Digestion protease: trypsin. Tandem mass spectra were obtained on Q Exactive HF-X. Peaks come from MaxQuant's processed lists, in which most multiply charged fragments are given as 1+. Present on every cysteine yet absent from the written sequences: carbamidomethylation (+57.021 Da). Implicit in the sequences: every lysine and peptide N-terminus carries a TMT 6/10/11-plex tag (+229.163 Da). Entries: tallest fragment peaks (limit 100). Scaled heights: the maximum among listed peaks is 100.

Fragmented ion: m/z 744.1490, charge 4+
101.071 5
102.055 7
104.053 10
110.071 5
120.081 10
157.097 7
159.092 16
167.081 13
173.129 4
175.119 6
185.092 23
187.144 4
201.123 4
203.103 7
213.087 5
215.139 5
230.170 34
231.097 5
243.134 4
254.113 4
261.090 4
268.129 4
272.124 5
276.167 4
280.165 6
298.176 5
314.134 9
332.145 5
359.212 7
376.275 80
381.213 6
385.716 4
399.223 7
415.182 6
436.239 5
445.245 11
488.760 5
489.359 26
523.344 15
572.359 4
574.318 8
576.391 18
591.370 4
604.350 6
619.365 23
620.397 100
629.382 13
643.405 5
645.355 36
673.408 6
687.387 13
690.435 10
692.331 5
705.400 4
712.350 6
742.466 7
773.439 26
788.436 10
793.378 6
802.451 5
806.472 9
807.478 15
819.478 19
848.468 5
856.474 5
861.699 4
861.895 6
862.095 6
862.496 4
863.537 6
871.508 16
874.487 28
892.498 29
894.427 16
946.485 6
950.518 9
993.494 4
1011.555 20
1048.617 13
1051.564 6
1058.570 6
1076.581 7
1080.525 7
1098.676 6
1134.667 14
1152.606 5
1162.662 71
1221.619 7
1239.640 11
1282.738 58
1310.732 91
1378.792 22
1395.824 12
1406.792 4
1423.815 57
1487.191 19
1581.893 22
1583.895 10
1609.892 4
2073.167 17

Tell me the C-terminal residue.
That is lysine (K).

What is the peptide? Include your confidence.
EFIATTPSITTETISTTMENSLK (high, 99%)

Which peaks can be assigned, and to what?
y1	376.275
y2	489.359
y3	576.391
y4	690.435
y5	819.478
y6	950.518
y7	1051.564
y8	1152.606
y9	1239.640
b1	359.212
b3	619.365
b6	892.498
b8	1076.581
y4-NH3	673.408
y5-NH3	802.451
b5-H2O	773.439
b6-H2O	874.487
b8-H2O	1058.570
a3	591.370
PSI-H2O internal	280.165
PSI internal	298.176
TTE-H2O internal	314.134
TTE internal	332.145
TPSI internal	399.223
E immonium	102.055
M immonium	104.053
F immonium	120.081
intact tag	230.170

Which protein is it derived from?
Band 4.1-like protein 1 (EPB41L1, Q9H4G0), residues 739 to 761.

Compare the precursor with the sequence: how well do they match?
That is an error of 0.0 ppm, since the calculated m/z is 744.1490.

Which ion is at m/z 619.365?
The peak at m/z 619.365 belongs to b3, i.e. the first 3 residues (EFI), charge 1+.

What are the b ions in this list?
b1, b3, b6 and b8.